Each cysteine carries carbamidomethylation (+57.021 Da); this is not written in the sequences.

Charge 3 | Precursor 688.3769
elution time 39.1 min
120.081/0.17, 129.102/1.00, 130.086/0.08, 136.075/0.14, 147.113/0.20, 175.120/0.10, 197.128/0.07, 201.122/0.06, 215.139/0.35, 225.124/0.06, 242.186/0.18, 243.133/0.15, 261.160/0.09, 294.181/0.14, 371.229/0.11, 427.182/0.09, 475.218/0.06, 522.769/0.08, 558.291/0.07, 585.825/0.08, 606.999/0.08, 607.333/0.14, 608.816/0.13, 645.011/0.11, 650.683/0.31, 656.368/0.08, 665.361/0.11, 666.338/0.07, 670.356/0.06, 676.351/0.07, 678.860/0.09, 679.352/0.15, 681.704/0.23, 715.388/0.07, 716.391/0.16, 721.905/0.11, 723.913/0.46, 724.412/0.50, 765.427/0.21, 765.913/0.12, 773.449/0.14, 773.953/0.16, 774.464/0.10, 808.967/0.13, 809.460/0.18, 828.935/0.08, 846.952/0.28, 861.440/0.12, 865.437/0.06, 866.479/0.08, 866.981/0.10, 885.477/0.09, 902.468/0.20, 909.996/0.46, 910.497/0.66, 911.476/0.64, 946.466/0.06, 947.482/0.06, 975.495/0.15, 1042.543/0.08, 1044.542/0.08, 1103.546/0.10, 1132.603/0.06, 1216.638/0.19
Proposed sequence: LKEYSLILQNHTSEIFK 0.99
PTMs: none; Molecular formula: C95H151N23O28; Calculated mass: 2062.1099 Da; Error: -0.5 ppm; Cleavages seen: 13 of 16; Precursor neutral mass: 2062.109 Da
Peak identities: 147.11 [y1]; 294.18 [y2]; 861.44 [y7]; 975.50 [y8]; 1103.55 [y9]; 1216.64 [y10]; 608.82 [y10++]; 665.36 [y11++]; 721.91 [y12++]; 765.43 [y13++]; 846.95 [y14++]; 911.48 [y15++]; 650.68 [y16+++]; 242.19 [b2]; 371.23 [b3]; 828.94 [b14++]; 885.48 [b15++]; 129.10 [y1-H2O]; 130.09 [y1-NH3]; 902.47 [y15-H2O++]; 716.39 [b6-H2O]; 120.08 [Imm-F]; 136.08 [Imm-Y]

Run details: The sample: run type: standard. The method of fragmentation was HCD. Origin: chemical peptide synthesis.